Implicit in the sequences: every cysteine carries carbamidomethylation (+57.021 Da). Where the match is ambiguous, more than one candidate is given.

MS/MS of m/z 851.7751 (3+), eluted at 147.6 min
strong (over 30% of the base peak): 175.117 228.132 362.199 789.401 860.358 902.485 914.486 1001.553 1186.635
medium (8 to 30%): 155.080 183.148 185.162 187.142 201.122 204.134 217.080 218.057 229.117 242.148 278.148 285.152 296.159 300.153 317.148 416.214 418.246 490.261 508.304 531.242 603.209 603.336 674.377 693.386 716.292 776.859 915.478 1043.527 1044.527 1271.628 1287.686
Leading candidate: not identified

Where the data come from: Proteins were digested with trypsin. Measurements were performed with Q Exactive as the instrument.